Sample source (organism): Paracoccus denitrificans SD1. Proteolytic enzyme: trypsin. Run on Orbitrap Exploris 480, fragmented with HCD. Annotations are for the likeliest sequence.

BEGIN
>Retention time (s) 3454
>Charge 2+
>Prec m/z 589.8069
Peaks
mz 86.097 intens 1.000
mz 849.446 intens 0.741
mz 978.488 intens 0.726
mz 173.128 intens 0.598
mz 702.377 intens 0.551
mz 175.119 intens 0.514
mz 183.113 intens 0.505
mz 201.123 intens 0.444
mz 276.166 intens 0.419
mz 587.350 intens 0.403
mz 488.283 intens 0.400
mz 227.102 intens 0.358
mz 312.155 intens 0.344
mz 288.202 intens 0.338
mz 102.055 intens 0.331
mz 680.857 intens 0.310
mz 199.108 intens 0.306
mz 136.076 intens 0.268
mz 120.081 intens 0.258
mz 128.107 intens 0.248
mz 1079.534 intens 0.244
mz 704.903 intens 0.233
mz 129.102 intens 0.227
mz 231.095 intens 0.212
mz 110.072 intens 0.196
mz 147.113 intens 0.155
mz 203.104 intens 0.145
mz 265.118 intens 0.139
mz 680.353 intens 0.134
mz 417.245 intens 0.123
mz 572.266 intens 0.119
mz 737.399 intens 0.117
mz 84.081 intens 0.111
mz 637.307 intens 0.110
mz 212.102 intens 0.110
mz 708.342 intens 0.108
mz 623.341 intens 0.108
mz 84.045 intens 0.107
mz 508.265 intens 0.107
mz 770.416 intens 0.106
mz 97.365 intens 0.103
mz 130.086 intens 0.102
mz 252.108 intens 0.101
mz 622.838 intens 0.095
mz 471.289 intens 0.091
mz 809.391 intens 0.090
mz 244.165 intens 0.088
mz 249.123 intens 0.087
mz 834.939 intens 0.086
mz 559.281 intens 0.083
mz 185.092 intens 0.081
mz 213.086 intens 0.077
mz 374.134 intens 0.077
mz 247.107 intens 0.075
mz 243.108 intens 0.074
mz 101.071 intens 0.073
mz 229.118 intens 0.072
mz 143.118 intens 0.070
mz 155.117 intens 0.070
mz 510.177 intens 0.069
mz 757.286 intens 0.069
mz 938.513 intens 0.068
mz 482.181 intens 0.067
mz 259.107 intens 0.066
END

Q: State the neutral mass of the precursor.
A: Subtract 1.00728 from the m/z and multiply the result by 2: 1177.599 Da.

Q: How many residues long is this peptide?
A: The peptide has 10 residues.

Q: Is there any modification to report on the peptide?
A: No, nothing to report.

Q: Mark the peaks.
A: 175.12 is y1 +R, 288.20 is y2 +L, 417.25 is y3 +E, 488.28 is y4 +A, 587.35 is y5 +V, 702.38 is y6 +D, 849.45 is y7 +F, 978.49 is y8 +E, 1079.53 is y9 +T, 201.12 is b2 +VT, 183.11 is b2-18, 312.16 is b3-18, 173.13 is a2, 203.10 is int TE-28, 213.09 is int TE-18, 231.10 is int TE, 84.05 is E-18 immonium, 86.10 is L/I immonium, 102.06 is E immonium, 120.08 is F immonium

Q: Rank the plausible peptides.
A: VTEFDVAELR
Reliability: 0.99

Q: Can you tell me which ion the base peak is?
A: The ion L/I immonium gives the peak at m/z 86.097; it corresponds to the immonium ion of leucine or isoleucine.